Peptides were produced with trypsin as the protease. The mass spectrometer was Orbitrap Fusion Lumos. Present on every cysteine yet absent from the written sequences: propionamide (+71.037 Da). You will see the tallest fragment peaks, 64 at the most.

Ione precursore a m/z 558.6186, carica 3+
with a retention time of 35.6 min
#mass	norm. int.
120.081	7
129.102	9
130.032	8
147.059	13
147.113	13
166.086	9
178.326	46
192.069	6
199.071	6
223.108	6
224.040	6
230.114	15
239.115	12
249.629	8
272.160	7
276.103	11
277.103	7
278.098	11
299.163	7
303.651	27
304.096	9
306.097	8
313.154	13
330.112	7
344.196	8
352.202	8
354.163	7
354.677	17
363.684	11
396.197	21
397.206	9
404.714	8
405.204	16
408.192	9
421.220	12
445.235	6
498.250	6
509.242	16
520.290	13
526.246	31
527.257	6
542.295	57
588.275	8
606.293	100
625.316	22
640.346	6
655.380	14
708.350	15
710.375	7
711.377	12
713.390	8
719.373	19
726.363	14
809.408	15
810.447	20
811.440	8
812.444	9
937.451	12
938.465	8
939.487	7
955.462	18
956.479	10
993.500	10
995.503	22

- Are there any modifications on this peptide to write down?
  Reportable modification: yes; oxidation on M13.

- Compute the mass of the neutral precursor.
  It is 1672.834 Da, since (m/z − 1.00728) × 3 gives that value.

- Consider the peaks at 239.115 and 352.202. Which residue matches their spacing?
  The difference is 113.087, which corresponds to leucine or isoleucine (L/I), residue mass 113.084.

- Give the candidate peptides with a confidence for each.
  HTLCVTTQLPTNM(ox)K
Assignment confidence: very high

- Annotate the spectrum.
  606.293 = y5 | 542.295 = y5-CH4SO | 526.246 = b4 | 303.651 = y5++ | 625.316 = b5 | 719.373 = y6 | 955.462 = b8 | 354.677 = b6-H2O++ | 509.242 = y4 | 405.204 = b7-H2O++ | 708.350 = b6-H2O | 230.114 = TQ internal | 809.408 = b7-H2O | 655.380 = y6-CH4SO | 726.363 = b6 | 147.113 = y1 | 313.154 = PTN internal | 239.115 = b2 | 937.451 = b8-H2O | 363.684 = b6++ | 129.102 = y1-H2O | 408.192 = y3 | 352.202 = b3 | 344.196 = y3-CH4SO | 588.275 = y5-H2O | 498.250 = a4

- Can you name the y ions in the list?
  y1, y3, y4, y5 and y6.

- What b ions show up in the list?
  b2, b3, b4, b5, b6 and b8.